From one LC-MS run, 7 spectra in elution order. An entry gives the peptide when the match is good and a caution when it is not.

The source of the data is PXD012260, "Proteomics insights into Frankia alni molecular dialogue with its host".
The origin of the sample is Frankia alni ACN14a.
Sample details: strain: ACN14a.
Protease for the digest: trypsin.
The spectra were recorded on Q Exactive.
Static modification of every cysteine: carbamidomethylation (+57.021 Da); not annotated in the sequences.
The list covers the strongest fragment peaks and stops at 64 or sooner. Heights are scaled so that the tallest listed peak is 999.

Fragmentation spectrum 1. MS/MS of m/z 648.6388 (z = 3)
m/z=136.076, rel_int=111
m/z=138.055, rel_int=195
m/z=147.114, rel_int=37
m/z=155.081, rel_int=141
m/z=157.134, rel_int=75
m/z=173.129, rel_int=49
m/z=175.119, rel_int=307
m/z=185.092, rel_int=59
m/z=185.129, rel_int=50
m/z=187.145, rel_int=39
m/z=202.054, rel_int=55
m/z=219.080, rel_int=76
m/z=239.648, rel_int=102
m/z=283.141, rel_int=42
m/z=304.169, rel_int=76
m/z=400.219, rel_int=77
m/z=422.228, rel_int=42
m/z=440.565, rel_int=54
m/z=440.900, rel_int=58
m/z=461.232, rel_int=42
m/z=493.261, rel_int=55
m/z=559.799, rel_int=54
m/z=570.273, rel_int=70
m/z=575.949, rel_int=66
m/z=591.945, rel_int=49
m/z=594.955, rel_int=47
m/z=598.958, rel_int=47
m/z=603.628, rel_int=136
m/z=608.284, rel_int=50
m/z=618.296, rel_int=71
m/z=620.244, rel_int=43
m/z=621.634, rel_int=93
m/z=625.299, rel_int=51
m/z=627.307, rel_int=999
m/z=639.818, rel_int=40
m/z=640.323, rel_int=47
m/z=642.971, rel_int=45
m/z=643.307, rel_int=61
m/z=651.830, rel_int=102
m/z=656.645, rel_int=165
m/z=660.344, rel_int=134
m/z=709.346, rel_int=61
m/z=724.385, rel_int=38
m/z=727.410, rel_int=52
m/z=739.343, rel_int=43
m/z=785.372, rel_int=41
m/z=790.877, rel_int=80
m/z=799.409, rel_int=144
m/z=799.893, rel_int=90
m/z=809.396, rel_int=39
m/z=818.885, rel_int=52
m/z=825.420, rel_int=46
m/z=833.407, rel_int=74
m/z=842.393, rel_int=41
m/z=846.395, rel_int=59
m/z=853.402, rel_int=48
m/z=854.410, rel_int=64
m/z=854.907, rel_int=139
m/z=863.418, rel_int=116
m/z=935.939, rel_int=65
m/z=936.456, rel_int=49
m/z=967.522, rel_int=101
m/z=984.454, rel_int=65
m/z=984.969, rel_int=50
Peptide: AM[Oxidation]QYDLRENAEEFRR
Chance of being right: 0.90
Labelled peaks: 136.076 Imm-Y | 155.081 b2-64 | 175.119 y1 | 219.080 b2 | 239.648 y3(2+) | 283.141 b3-64 | 304.169 y4(2+) | 461.232 y7(2+) | 575.949 y13(3+) | 627.307 precursor-64(3+) | 651.830 y10-17(2+) | 660.344 y10(2+) | 709.346 y11-17(2+) | 790.877 y12-17(2+) | 854.410 y13-18(2+) | 854.907 y13-17(2+) | 863.418 y13(2+)

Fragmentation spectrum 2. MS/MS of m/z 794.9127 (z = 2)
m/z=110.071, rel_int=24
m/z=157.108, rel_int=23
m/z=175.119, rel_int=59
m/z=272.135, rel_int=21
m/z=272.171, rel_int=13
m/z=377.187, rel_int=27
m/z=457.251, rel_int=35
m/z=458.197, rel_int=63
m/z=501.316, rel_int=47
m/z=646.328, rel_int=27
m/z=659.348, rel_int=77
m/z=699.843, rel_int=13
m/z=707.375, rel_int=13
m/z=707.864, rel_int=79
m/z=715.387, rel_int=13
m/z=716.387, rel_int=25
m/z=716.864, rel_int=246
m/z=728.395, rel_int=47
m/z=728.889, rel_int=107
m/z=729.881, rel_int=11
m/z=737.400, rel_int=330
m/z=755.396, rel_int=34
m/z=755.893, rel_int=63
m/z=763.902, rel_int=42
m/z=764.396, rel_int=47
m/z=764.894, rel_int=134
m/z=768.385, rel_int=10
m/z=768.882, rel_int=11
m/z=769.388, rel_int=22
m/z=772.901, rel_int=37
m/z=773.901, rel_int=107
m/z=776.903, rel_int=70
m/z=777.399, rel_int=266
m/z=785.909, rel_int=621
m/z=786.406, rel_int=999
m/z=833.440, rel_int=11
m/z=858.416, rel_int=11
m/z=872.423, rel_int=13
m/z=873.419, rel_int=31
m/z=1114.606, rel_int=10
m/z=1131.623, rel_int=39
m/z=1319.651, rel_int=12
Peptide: DRGEPFRTEIGVGR
Chance of being right: 0.90
Labelled peaks: 157.108 y1-18 | 175.119 y1 | 272.135 b2 | 458.197 b4 | 501.316 y5 | 659.348 y12(2+) | 707.864 b13(2+) | 728.395 y13-18(2+) | 728.889 y13-17(2+) | 737.400 y13(2+) | 785.909 precursor-18(2+) | 786.406 precursor-17(2+) | 858.416 b7 | 1114.606 y10-17 | 1131.623 y10

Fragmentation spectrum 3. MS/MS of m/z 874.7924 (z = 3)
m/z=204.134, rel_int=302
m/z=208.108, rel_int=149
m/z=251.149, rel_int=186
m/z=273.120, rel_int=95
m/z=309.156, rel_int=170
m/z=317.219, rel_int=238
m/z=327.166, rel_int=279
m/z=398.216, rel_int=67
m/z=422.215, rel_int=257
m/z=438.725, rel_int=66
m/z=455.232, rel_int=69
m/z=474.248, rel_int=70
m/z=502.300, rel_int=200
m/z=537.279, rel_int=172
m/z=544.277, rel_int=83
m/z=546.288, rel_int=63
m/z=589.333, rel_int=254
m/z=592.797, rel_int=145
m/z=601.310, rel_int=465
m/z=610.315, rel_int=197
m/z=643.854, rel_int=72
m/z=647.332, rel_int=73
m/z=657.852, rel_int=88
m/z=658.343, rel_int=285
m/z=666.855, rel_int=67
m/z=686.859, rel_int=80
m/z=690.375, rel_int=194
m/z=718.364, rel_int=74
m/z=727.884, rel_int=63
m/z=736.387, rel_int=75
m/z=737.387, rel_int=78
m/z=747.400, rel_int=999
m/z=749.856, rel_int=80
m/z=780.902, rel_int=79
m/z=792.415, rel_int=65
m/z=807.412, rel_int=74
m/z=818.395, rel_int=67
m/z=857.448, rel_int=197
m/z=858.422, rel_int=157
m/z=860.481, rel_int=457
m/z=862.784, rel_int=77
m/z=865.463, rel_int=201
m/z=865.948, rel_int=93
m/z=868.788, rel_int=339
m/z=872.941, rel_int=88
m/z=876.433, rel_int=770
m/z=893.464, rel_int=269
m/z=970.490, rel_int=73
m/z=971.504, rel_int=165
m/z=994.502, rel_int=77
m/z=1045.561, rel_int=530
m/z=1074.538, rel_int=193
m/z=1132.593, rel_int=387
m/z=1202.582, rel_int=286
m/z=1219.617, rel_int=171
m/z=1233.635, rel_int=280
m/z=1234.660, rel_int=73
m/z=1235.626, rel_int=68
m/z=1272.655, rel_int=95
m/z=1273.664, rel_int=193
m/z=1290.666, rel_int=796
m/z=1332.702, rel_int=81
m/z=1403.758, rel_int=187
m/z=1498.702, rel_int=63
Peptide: QPGRPGAAGTPTQLGTSGQLGTSGQLGK
Chance of being right: 0.99
Labelled peaks: 204.134 y2 | 208.108 b2-18 | 273.120 int. SGQ | 309.156 int. PTQ-18 | 317.219 y3 | 327.166 int. PTQ | 422.215 b4-17 | 438.725 b10-17(2+) | 502.300 y5 | 537.279 b12-18(2+) | 546.288 b12(2+) | 589.333 y6 | 601.310 b13-18(2+) | 610.315 b13(2+) | 647.332 b7-17 | 657.852 b14-18(2+) | 658.343 b14-17(2+) | 666.855 b14(2+) | 686.859 b15-17(2+) | 690.375 y7 | 718.364 b8-17 | 737.387 b16-17(2+) | 747.400 y8 | 780.902 b17-17(2+) | 792.415 b9 | 860.481 y9 | 865.463 y18(2+) | 868.788 precursor-18(3+) | 872.941 b19-18(2+) | 876.433 b10-17 | 893.464 b10 | 971.504 y10-17 | 1045.561 y11 | 1074.538 b12-17 | 1132.593 y12 | 1202.582 b13-17 | 1219.617 b13 | 1233.635 y13 | 1272.655 y14-18 | 1273.664 y14-17 | 1290.666 y14 | 1332.702 b14 | 1403.758 y15

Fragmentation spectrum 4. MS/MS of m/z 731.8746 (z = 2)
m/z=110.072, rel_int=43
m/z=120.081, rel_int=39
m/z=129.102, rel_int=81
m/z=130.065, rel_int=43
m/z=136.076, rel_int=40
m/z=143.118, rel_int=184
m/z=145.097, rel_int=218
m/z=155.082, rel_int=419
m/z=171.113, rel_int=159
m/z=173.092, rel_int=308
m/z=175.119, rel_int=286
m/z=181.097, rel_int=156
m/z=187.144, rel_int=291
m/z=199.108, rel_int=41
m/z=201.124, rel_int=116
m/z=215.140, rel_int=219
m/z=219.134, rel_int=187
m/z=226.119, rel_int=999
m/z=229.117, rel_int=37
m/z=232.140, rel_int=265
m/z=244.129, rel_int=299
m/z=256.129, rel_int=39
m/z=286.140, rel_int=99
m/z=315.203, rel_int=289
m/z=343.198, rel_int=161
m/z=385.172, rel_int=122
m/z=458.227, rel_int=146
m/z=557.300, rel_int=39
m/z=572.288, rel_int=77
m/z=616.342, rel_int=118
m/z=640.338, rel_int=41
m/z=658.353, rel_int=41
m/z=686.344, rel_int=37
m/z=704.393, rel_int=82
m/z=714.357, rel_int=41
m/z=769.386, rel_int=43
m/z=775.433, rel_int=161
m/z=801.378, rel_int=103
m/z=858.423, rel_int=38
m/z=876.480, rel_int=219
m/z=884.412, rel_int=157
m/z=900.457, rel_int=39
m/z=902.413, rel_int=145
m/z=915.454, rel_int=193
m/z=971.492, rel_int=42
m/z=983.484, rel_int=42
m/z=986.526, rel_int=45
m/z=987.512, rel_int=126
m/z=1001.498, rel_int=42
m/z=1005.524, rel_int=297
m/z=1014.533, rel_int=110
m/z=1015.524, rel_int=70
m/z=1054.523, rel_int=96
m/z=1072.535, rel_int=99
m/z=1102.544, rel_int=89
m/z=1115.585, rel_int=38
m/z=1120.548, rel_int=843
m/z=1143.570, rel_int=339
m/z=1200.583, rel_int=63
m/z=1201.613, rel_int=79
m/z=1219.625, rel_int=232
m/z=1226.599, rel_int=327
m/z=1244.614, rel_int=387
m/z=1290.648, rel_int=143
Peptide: ATAVDETARVETIS
Chance of being right: 0.99
Labelled peaks: 143.118 int. AV-28 | 145.097 a2 | 155.082 b2-18 | 171.113 int. AV | 173.092 b2 | 187.144 int. TI-28 | 201.124 y2-18 | 215.140 int. TI | 219.134 y2 | 226.119 b3-18 | 229.117 int. VE | 244.129 b3 | 286.140 int. AVD | 315.203 a4 | 343.198 b4 | 458.227 b5 | 572.288 b11(2+) | 704.393 y6 | 775.433 y7 | 876.480 y8 | 915.454 b9 | 986.526 a10 | 987.512 y9-18 | 1005.524 y9 | 1014.533 b10 | 1102.544 y10-18 | 1120.548 y10 | 1143.570 b11 | 1201.613 y11-18 | 1219.625 y11 | 1226.599 b12-18 | 1244.614 b12 | 1290.648 y12

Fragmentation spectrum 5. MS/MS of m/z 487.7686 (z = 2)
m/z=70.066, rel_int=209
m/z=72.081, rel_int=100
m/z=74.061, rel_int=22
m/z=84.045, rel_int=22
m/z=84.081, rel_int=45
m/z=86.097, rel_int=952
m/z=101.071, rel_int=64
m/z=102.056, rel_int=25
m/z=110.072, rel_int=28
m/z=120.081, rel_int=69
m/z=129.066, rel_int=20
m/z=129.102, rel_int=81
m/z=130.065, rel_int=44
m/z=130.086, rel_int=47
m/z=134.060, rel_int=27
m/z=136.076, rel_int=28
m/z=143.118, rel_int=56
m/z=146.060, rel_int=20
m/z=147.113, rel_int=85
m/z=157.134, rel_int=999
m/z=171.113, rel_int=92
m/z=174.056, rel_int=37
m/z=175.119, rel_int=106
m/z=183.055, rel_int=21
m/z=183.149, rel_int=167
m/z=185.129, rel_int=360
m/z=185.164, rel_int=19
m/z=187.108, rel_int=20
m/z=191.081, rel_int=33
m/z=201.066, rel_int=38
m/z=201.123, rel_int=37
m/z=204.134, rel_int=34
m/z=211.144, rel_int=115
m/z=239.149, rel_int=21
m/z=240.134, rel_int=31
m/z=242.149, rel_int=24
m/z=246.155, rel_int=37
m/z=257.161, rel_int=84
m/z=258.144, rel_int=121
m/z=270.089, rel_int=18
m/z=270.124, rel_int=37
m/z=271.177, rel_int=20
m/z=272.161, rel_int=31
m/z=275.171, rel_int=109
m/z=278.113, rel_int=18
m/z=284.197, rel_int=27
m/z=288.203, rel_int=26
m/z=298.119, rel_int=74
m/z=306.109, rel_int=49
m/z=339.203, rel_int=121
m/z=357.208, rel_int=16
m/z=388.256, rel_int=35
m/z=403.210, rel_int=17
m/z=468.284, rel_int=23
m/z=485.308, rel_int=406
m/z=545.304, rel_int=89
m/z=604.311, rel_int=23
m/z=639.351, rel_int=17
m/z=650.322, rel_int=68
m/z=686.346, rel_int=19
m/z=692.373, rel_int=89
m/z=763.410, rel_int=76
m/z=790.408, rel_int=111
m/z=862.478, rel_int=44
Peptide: LASEQASLR
Chance of being right: 0.75
Labelled peaks: 84.045 Imm-E-18 | 86.097 Imm-L/I | 101.071 Imm-Q | 102.056 Imm-E | 157.134 a2 | 175.119 y1 | 185.129 b2 | 201.123 int. SL | 271.177 y2-17 | 272.161 b3 | 288.203 y2 | 686.346 y6-17 | 790.408 y7

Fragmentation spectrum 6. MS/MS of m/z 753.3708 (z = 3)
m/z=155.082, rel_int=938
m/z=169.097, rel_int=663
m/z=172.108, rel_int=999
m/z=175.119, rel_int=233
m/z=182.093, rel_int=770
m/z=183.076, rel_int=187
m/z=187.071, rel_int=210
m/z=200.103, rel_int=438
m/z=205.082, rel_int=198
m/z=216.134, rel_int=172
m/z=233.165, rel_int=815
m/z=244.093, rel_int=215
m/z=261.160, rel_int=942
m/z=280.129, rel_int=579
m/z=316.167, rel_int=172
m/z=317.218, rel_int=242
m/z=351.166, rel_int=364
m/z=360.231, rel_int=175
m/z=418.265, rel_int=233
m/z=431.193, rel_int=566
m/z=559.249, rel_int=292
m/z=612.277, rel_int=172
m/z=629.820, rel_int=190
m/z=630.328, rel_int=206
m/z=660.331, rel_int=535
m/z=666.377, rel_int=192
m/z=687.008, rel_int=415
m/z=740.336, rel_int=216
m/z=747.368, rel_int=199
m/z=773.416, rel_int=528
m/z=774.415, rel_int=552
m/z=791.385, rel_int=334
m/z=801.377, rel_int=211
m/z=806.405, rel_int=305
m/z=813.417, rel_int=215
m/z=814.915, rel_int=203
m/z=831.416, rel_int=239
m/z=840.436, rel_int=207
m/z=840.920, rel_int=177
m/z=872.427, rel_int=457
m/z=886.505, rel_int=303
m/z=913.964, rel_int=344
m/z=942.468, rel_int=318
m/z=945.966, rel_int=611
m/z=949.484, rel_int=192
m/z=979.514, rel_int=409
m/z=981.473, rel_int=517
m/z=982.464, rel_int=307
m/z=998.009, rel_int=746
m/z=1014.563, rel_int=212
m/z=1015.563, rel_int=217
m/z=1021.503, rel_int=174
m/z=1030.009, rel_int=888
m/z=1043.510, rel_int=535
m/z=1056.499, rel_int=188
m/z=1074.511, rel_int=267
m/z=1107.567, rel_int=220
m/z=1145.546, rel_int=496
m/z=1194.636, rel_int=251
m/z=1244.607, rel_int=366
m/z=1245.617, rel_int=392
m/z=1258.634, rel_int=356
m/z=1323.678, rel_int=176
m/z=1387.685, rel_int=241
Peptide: QAPAFDQLESKTEM[Oxidation]FTTGIK
Chance of being right: 0.99
Labelled peaks: 169.097 int. AP | 172.108 a2 | 182.093 b2-18 | 183.076 b2-17 | 200.103 b2 | 216.134 int. SK | 244.093 int. DQ | 280.129 b3-17 | 316.167 int. PAF | 317.218 y3 | 351.166 b4-17 | 418.265 y4 | 431.193 int. PAFD | 559.249 int. PAFDQ | 612.277 b6-18 | 629.820 y11(2+) | 666.377 y6 | 687.008 y18(3+) | 740.336 b7-18 | 747.368 precursor-18(3+) | 806.405 y14-17(2+) | 813.417 y7 | 814.915 y14(2+) | 872.427 y15(2+) | 913.964 y16-64(2+) | 942.468 y8 | 945.966 y16(2+) | 949.484 y17-64(2+) | 979.514 y9-64 | 981.473 y17(2+) | 982.464 b9-18 | 998.009 y18-64(2+) | 1021.503 y18-17(2+) | 1030.009 y18(2+) | 1043.510 y9 | 1056.499 b19(2+) | 1194.636 y11-64 | 1258.634 y11 | 1323.678 y12-64 | 1387.685 y12

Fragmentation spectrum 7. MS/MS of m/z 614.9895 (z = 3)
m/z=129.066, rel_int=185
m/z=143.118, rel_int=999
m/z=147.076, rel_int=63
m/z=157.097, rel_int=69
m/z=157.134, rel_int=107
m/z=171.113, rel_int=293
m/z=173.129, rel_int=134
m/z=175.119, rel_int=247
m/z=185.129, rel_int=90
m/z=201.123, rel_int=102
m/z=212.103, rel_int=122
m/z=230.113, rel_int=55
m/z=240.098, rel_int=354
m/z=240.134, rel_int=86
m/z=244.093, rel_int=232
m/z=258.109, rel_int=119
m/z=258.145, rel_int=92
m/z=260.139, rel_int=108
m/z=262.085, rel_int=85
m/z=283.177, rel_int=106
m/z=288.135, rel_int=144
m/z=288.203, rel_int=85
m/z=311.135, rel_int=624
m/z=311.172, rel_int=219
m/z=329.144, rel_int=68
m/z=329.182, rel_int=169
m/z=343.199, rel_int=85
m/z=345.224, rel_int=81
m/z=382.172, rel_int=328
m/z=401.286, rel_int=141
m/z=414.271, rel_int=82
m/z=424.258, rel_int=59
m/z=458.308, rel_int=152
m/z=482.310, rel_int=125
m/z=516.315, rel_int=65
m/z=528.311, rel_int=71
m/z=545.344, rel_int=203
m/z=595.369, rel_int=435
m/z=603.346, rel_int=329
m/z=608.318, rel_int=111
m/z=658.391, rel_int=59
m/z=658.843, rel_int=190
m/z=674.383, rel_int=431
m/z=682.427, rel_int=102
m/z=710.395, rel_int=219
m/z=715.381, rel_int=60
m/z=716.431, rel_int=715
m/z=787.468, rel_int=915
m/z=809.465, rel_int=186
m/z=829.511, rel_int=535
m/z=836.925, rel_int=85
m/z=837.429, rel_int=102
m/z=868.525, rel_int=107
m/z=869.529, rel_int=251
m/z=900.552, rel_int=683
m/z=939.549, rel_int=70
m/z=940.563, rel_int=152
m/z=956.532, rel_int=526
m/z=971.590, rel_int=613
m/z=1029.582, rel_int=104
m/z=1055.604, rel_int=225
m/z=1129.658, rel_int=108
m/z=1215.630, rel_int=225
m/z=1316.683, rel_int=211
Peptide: AVGDALTCVFVDHGLLR
Chance of being right: 0.99
Labelled peaks: 143.118 a2 | 171.113 b2 | 175.119 y1 | 244.093 int. GDA | 288.203 y2 | 401.286 y3 | 458.308 y4 | 528.311 y9(2+) | 595.369 y5 | 608.318 y10(2+) | 658.843 y11(2+) | 710.395 y6 | 715.381 y12(2+) | 809.465 y7 | 836.925 y15(2+) | 837.429 y15(2+) isotope | 956.532 y8 | 1055.604 y9 | 1215.630 y10 | 1316.683 y11